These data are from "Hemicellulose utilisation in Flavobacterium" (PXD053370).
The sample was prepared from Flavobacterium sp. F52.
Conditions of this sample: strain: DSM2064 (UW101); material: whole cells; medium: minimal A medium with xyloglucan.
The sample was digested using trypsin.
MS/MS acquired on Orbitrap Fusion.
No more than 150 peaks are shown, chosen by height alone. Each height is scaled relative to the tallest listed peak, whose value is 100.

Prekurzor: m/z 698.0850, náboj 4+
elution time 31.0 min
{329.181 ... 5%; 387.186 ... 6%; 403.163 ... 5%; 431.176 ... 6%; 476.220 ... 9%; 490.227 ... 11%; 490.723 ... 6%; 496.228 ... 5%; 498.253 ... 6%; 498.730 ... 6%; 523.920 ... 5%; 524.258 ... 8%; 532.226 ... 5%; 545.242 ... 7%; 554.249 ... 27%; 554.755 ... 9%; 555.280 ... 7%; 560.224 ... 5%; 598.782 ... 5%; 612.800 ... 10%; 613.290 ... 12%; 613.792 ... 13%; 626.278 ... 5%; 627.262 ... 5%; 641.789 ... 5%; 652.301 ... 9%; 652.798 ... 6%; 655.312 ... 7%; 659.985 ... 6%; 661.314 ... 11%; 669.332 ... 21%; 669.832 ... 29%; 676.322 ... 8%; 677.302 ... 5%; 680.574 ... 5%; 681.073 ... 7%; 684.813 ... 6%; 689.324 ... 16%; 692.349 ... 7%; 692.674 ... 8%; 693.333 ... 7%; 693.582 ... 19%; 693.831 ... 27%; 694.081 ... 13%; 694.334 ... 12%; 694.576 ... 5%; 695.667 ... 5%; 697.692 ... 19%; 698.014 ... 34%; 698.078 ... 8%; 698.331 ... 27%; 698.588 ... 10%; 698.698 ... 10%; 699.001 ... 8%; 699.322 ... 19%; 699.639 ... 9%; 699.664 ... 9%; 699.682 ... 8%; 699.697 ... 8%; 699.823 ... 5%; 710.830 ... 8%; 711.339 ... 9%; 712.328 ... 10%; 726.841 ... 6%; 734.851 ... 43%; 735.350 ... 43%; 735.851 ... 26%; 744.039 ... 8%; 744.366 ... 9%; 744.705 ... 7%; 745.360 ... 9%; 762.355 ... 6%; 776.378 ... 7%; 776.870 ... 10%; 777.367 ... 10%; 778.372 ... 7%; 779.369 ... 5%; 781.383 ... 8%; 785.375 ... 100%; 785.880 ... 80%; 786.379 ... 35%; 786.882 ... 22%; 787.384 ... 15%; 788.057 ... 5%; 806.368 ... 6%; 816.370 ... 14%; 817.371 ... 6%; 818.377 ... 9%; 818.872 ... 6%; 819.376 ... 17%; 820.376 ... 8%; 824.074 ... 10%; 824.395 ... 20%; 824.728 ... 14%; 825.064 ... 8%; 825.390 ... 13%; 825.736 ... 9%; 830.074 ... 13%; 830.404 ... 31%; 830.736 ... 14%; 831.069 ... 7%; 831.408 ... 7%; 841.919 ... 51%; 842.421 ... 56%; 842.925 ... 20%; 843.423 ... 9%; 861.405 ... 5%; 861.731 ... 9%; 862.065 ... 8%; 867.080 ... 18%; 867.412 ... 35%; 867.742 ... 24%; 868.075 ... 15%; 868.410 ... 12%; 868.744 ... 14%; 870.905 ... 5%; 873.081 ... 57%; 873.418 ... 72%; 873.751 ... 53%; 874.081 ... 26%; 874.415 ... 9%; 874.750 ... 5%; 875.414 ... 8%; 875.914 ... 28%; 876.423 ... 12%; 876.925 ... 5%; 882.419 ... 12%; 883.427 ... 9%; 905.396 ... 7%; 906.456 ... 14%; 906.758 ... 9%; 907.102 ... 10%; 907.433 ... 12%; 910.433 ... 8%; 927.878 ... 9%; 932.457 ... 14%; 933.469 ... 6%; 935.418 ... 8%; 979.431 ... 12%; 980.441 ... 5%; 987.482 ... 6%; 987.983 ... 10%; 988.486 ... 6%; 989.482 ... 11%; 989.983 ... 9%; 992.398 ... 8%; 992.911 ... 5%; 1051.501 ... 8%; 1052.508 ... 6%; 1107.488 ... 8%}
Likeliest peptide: ATEEEKQYQITMLDNLHNFHEAK, high
Modifications: none
Monoisotopic mass: 2788.3126 Da
Mass error: -0.6 ppm
Bonds covered: 17 of 22
Observed mass: 2788.311 Da
Explained peaks: 785.375 [y13++]; 785.880 [y13++ iso1]; 873.418 [y21+++ iso1]; 873.081 [y21+++]; 842.421 [y14++ iso1]; 873.751 [y21+++ iso2]; 841.919 [y14++]; 735.350 [y12++ iso1]; 734.851 [y12++]; 786.379 [y13++ iso2]; 830.404 [y20+++ iso1]; 669.832 [y11++ iso1]; 693.831 [p-NH3++++]; 554.249 [b9++]; 735.851 [y12++ iso2]; 874.081 [y21+++ iso3]; 786.882 [y13++ iso3]; 669.332 [y11++]; 842.925 [y14++ iso2]; 693.582 [p-H2O++++]; 830.736 [y20+++ iso2]; 816.370 [b7]; 694.081 [p-NH3++++ iso1]; 830.074 [y20+++]; 694.334 [p-NH3++++ iso2]; 882.419 [y7]; 979.431 [b8]; 661.314 [b11++]; 490.227 [b8++]; 612.800 [y10++]; 777.367 [y13-NH3++ iso1]; 987.983 [y16++ iso1]; 776.870 [y13-NH3++]; 554.755 [b9++ iso1]; 883.427 [y7 iso1]; 843.423 [y14++ iso3]; 652.301 [b11-H2O++]; 745.360 [y6]; 906.758 [y22+++]; 1051.501 [y17++]; 698.078 [p++++]; 1107.488 [b9]; 744.039 [y18+++]; 524.258 [y13+++ iso1]; 776.378 [y13-H2O++]; 831.069 [y20+++ iso3]; 545.242 [b9-H2O++]; 555.280 [y9++]; 431.176 [b4]; 988.486 [y16++ iso2]; 987.482 [y16++]; 387.186 [internal EEK]; 817.371 [b7 iso1]; 498.253 [y8++]; 726.841 [b12++]; 652.798 [b11-H2O++ iso1]; 490.723 [b8++ iso1]; 560.224 [b5]; 523.920 [y13+++]; 329.181 [y3-H2O]; 532.226 [a5]; 980.441 [b8 iso1]